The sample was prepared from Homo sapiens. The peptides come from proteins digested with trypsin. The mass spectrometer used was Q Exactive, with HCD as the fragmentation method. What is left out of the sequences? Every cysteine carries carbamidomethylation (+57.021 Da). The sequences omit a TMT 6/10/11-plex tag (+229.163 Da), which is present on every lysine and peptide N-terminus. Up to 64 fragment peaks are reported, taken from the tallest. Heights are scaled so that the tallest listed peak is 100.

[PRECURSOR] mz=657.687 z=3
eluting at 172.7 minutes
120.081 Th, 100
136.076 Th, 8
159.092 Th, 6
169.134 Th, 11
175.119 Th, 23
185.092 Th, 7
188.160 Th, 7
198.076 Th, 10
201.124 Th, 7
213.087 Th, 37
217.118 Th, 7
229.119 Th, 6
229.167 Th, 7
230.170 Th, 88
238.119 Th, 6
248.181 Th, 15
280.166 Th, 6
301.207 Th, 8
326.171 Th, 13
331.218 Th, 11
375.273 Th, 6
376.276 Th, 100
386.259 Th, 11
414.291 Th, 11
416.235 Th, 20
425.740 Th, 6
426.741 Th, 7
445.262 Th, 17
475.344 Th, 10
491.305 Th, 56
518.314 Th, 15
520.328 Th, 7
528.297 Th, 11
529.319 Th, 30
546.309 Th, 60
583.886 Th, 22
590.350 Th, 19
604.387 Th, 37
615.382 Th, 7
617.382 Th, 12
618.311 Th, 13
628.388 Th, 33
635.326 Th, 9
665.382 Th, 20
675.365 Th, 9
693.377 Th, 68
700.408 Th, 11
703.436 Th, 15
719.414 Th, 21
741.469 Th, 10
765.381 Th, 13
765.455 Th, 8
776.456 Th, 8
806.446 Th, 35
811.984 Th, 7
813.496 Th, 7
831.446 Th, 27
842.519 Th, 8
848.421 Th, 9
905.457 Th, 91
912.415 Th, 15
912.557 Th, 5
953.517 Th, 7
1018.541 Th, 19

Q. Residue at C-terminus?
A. Lysine [K].

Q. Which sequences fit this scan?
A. TNTFPDLFSDLDK, 0.99

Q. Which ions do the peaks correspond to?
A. 120.081 imm(F), 185.092 int. PD-CO, 201.124 int. DL-CO, 213.087 int. PD, 229.119 int. DL, 230.170 whole tag, 326.171 int. PDL, 331.218 b1, 376.276 y1, 445.262 b2, 491.305 y2, 518.314 a3, 528.297 b3-H2O, 546.309 b3, 604.387 y3, 665.382 a4, 675.365 b4-H2O, 693.377 b4, 719.414 y4, 806.446 y5, 905.457 b6, 953.517 y6, 1018.541 b7

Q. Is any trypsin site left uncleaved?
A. Zero missed sites.

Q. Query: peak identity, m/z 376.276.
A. mz=376.276; ion=y1; description=the last residue (K), charge 1+